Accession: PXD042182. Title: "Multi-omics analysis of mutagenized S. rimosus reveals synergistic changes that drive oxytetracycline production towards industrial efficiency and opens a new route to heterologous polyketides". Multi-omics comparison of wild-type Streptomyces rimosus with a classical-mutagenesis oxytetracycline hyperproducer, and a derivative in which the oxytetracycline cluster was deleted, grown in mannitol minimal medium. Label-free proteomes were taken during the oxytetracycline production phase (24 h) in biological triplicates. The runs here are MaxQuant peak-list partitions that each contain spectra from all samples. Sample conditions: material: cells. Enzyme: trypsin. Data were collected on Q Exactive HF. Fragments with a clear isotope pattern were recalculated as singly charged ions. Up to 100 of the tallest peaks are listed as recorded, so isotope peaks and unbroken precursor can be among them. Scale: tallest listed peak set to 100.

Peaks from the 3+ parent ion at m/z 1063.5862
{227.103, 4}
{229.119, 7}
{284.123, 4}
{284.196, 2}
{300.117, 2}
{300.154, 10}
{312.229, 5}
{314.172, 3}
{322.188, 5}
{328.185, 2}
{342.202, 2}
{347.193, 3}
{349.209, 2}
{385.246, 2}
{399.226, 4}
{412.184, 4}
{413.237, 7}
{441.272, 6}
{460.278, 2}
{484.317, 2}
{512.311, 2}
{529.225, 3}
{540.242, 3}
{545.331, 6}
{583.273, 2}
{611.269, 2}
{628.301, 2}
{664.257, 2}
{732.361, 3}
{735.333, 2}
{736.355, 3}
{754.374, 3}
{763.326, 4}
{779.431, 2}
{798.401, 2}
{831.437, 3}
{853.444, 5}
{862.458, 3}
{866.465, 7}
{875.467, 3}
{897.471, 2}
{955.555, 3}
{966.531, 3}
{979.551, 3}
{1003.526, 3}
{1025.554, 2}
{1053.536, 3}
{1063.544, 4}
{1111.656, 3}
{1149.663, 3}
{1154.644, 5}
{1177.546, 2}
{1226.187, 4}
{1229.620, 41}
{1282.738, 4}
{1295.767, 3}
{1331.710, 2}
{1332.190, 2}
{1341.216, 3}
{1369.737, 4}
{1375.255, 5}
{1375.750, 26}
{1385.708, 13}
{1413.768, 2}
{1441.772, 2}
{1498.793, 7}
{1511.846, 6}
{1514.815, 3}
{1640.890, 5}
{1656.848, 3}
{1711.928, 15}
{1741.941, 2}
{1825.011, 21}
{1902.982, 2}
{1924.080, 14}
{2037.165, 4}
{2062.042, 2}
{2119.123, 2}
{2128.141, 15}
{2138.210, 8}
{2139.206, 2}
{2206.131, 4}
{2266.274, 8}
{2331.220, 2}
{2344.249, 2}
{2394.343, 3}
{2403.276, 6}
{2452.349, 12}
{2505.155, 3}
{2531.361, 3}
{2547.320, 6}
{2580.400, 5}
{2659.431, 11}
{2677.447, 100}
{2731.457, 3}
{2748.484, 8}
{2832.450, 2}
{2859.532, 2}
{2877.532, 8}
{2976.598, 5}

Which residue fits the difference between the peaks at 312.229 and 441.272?
The peaks are 129.043 apart, matching glutamate (E) with residue mass 129.043.

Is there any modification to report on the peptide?
Negative.

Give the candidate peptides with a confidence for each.
* LVVEAPEGQQTLVLAESEAIRPLGEVLAEK 99%

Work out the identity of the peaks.
2677.447  y25+
1825.011  y17+
1711.928  y16+
1924.080  y18+
2659.431  y25-H2O+
300.154  int. VEA
2877.532  y27+
2748.484  y26+
2138.210  y20+
2266.274  y21+
229.119  int. VE
441.272  b4+
1511.846  y14+
2580.400  y24+
1640.890  y15+
312.229  b3+
2976.598  y28+
2037.165  y19+
284.123  int. PEG
412.184  int. PEGQ
227.103  int. PE
399.226  int. VVEA
1226.187  y23++
955.555  y9+
540.242  int. PEGQQ
314.172  int. LAE
2731.457  y26-NH3+
347.193  y3+
2394.343  y22+
1111.656  y10+
1295.767  y12+
512.311  b5+
2139.206  y20+ iso1
328.185  int. VVE
460.278  y4+
2859.532  y27-H2O+
284.196  int. VLA
484.317  a5+
342.202  int. EVL